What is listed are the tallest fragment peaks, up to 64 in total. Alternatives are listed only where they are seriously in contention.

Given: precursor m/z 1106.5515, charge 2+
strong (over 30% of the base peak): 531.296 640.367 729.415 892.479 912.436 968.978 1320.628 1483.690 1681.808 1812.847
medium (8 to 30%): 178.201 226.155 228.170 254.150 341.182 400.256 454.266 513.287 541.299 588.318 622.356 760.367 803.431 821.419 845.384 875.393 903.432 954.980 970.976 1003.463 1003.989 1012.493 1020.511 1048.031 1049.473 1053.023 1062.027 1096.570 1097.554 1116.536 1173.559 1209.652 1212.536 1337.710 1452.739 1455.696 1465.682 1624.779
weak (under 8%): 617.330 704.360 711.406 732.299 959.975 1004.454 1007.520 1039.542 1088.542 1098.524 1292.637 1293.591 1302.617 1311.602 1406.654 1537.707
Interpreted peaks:
| m/z | ion |
|---|---|
| 226.155 | int(PK) |
| 228.170 | int(VK) |
| 254.150 | b3-H2O |
| 341.182 | int(PKD) |
| 400.256 | b4 |
| 454.266 | int(PKDI) |
| 513.287 | b5-H2O |
| 531.296 | b5 |
| 541.299 | int(PKDIS) |
| 588.318 | b6 |
| 640.367 | int(PKDISV) |
| 711.406 | y7-H2O |
| 729.415 | y7 |
| 760.367 | b8 |
| 875.393 | b9 |
| 892.479 | y8 |
| 903.432 | b18-H2O^2 |
| 912.436 | b18^2 |
| 959.975 | b19-H2O^2 |
| 968.978 | b19^2 |
| 970.976 | y19^2 |
| 1003.989 | b20-NH3^2 |
| 1012.493 | b20^2 |
| 1020.511 | y20^2 |
| 1039.542 | y9 |
| 1053.023 | b21-H2O^2 |
| 1062.027 | b21^2 |
| 1088.542 | a12 |
| 1096.570 | y10 |
| 1097.554 | prec-H2O^2 |
| 1098.524 | b12-H2O |
| 1116.536 | b12 |
| 1173.559 | b13 |
| 1209.652 | y11 |
| 1292.637 | a14 |
| 1302.617 | b14-H2O |
| 1320.628 | b14 |
| 1337.710 | y13 |
| 1452.739 | y14 |
| 1455.696 | a15 |
| 1465.682 | b15-H2O |
| 1483.690 | b15 |
| 1624.779 | y16 |
| 1681.808 | y17 |
| 1812.847 | y18 |
Best hit: ATVKMGGDDGALGFYPKDISVA
Assignment confidence: 99%
Mods: none
Monoisotopic mass: 2211.0882 Da
Bond coverage: 16 of 21
From protein: Plastocyanin, chloroplastic (PETE, Q9SXW9)
Organism: Physcomitrium patens
Neutral mass: 2211.088 Da

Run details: Taxon: Physcomitrium patens. Sample conditions: material: gametophore; extract: endogenous peptides. Which protease was used? None; the peptides were measured undigested. Setup: Q Exactive HF, HCD.